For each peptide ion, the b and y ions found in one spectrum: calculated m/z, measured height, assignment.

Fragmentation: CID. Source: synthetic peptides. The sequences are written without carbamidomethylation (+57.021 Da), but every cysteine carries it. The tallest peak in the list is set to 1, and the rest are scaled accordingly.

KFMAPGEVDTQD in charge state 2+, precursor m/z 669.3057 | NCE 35
860.363(1.00) "y(8)";
860.433(1.00) "b(8)";
478.178(0.83) "y(4)";
478.248(0.83) "b(4)";
602.787(0.30) "b(11)++";
931.400(0.23) "y(9)";
761.365(0.23) "b(7)";
577.246(0.14) "y(5)";
407.211(0.13) "b(3)";
1076.508(0.11) "b(10)";
975.460(0.09) "b(9)";
262.103(0.04) "y(2)";
538.758(0.04) "b(10)++";
363.151(0.03) "y(3)";
763.310(0.02) "y(7)";
575.301(0.02) "b(5)";
276.171(0.01) "b(2)";
1062.441(0.01) "y(10)";
632.323(0.01) "b(6)";
706.289(0.01) "y(6)";
1204.567(0.01) "b(11)";
488.234(0.01) "b(9)++";
1209.509(0.01) "y(11)";
381.186(0.01) "b(7)++"

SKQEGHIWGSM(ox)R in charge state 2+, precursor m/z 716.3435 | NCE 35
652.287(1.00) "y(5)";
780.400(0.93) "b(7)";
959.452(0.55) "y(8)";
667.316(0.50) "b(6)";
466.208(0.42) "y(4)";
966.479(0.41) "b(8)";
765.371(0.39) "y(6)";
608.780(0.33) "y(10)++";
1088.494(0.31) "y(9)";
902.430(0.25) "y(7)";
473.235(0.15) "b(4)";
1216.553(0.15) "y(10)";
344.193(0.13) "b(3)";
672.828(0.11) "y(11)++";
530.257(0.08) "b(5)";
409.186(0.08) "y(3)";
1023.501(0.07) "b(9)";
512.254(0.07) "b(9)++";
1257.568(0.07) "b(11)";
216.134(0.07) "b(2)";
1110.533(0.04) "b(10)";
629.288(0.04) "b(11)++";
480.229(0.03) "y(8)++";
322.154(0.03) "y(2)";
383.189(0.01) "y(6)++";
334.162(0.01) "b(6)++"

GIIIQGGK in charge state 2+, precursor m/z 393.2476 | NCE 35
615.382(1.00) "y(6)";
502.298(0.48) "y(5)";
308.195(0.37) "y(6)++";
284.197(0.27) "b(3)";
171.113(0.26) "b(2)";
261.156(0.10) "y(3)";
525.340(0.07) "b(5)";
639.382(0.01) "b(7)";
364.737(0.01) "y(7)++";
582.361(0.01) "b(6)";
204.134(0.01) "y(2)";
147.113(0.01) "y(1)";
397.281(0.01) "b(4)";
389.214(0.01) "y(4)";
195.111(0.01) "y(4)++"